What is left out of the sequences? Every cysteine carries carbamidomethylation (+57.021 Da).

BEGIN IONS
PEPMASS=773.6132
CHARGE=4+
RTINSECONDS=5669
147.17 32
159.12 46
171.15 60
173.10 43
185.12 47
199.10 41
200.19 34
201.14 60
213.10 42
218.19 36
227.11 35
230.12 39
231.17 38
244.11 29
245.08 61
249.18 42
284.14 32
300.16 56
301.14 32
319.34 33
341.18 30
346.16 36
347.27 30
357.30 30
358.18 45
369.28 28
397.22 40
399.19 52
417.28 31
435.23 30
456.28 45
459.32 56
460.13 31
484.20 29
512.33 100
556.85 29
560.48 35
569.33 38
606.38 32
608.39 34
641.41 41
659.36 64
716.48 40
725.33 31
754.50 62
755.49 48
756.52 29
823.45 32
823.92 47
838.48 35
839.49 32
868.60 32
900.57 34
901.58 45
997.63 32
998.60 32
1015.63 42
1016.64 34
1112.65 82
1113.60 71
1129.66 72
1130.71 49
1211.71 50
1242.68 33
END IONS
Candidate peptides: unknown
Precursor neutral mass: 3090.424 Da

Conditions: The protease here was trypsin. Spectra were acquired by HCD fragmentation. Fragment m/z values are accurate only to about 0.5.